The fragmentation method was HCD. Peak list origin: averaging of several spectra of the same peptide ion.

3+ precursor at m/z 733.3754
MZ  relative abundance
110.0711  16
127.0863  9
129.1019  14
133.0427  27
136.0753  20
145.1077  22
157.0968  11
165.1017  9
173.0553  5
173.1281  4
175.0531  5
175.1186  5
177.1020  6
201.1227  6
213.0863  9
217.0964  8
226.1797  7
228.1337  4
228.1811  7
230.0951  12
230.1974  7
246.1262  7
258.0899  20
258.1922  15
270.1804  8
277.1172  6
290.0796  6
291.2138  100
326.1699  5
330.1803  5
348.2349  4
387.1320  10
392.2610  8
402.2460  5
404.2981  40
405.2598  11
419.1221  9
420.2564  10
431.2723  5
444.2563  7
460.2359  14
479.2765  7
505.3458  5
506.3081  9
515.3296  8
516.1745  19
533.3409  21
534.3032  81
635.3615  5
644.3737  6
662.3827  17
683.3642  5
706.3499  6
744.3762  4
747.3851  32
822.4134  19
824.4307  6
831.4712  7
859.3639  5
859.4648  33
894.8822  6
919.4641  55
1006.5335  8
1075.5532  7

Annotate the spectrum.
291.2138 -> y1 +K(itraq4), 404.2981 -> y2 +I, 533.3409 -> y3 +E, 662.3827 -> y4 +E, 822.4134 -> y5 +C(cam), 919.4641 -> y6 +P, 460.2359 -> y6²⁺, 258.1922 -> b1 +(itraq4)-I, 405.2598 -> b2 +F, 534.3032 -> b3 +E, 859.4648 -> b6 +PDI, 1006.5335 -> b7 +F, 515.3296 -> y3-H2O, 644.3737 -> y4-H2O, 230.1974 -> a1, 506.3081 -> a3, 831.4712 -> a6, 213.0863 -> internal-PD, 230.0951 -> internal-PC(cam)-CO, 258.0899 -> internal-PC(cam), 277.1172 -> internal-FE, 290.0796 -> internal-C(cam)E, 326.1699 -> internal-PDI, 387.1320 -> internal-PC(cam)E, 419.1221 -> internal-C(cam)EE, 516.1745 -> internal-PC(cam)EE, 133.0427 -> imm. C(cam), 145.1077 -> tag ion

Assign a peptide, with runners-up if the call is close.
#1 (itraq4)-IFEPDIFC(cam)IPC(cam)EEIK(itraq4) (confident, 99%)

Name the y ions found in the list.
y1, y2, y3, y4, y5 and y6.

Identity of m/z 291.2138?
m/z 291.2138 = y1; the last residue (K), charge 1+.

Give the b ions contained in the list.
b1, b2, b3, b6 and b7.